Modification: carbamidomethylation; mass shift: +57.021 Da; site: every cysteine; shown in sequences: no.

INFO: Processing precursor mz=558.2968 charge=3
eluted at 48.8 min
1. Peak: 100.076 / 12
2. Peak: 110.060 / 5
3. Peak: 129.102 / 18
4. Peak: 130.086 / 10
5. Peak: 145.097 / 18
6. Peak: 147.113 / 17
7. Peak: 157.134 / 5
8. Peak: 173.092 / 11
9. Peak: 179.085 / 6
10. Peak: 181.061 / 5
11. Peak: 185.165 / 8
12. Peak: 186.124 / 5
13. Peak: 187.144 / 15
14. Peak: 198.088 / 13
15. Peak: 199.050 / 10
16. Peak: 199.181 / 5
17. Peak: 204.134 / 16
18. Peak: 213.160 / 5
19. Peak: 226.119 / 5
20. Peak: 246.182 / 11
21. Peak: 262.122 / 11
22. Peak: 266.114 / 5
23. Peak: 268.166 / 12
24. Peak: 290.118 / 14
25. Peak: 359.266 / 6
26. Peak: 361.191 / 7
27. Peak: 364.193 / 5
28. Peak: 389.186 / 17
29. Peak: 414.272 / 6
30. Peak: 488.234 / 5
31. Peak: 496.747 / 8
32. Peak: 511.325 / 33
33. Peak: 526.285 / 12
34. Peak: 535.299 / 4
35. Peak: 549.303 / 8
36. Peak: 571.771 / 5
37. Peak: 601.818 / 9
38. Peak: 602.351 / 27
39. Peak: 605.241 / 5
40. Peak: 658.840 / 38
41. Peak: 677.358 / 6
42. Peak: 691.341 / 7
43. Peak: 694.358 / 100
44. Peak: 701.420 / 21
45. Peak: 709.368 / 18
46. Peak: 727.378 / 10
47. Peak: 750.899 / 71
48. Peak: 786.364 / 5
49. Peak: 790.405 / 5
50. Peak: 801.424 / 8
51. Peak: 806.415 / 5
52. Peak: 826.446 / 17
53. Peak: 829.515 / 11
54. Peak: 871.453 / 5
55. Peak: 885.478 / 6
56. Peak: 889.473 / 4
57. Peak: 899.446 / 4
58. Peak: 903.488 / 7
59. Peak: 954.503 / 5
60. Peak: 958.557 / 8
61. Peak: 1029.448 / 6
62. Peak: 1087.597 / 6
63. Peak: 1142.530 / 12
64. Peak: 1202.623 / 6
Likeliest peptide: ATLANDEEKVGADIVK
Assignment confidence: 99%
Also possible: none close
Elemental formula: C71H121N19O27; Precursor mass error: +0.4 ppm; Bond coverage: 13 of 15; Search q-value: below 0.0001; Source protein: RuBisCO large subunit-binding protein subunit beta, chloroplastic (KIW84_060500, A0A9D4W1M3); Residues: 477-492; Neutral mass: 1671.869 Da; Order not fixed by the main ion series: G11-D13
Explained peaks: 129.102: y1-H2O; 130.086: y1-NH3; 145.097: a2; 147.113: y1; 173.092: b2; 185.165: int(IV-CO); 213.160: int(IV); 246.182: y2; 268.166: b3-H2O; 359.266: y3; 535.299: y10-H2O(2+); 601.818: y11(2+); 602.351: y6; 658.840: y12(2+); 694.358: y13(2+); 701.420: y7; 750.899: y14(2+); 801.424: y15(2+); 829.515: y8; 958.557: y9; 1087.597: y10; 1202.623: y11

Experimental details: Sample: Lathyrus oleraceus. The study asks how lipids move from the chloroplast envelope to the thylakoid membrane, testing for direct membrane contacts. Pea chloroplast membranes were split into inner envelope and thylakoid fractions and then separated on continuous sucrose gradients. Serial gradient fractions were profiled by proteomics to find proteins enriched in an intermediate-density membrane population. Recorded for this sample: material: chloroplast membrane fraction; extract: sucrose gradient membrane fraction, in-gel tryptic digest. Cleaved with trypsin. Instrument used: Orbitrap Eclipse.